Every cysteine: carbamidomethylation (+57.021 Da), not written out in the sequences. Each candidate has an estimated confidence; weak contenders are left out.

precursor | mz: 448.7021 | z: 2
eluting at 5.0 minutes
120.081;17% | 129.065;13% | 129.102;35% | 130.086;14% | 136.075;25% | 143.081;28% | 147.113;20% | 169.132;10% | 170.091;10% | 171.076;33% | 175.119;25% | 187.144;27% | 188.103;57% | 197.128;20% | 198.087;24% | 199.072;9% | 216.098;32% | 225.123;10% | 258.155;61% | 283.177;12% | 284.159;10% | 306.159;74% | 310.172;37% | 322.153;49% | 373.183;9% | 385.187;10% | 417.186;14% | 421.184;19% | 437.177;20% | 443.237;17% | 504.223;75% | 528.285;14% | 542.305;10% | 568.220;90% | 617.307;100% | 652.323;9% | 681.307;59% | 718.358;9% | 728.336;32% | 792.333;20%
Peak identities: y1+ = 175.119, y2+ = 306.159, y3+ = 421.184, y4+ = 568.220, y5+ = 681.307, b2+ = 216.098, y4-CH4SO+ = 504.223, y5-CH4SO+ = 617.307, y6-CH4SO+ = 718.358, b2-H2O+ = 198.087, b2-NH3+ = 199.072, a2+ = 188.103
Peptide candidates: {"NTLM(+15.99)DMR": 0.50, "NTLMDM(+15.99)R": 0.45}

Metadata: Experimental condition: material: cells. The peptides result from digestion with trypsin. The measurements were made on Orbitrap Fusion Lumos.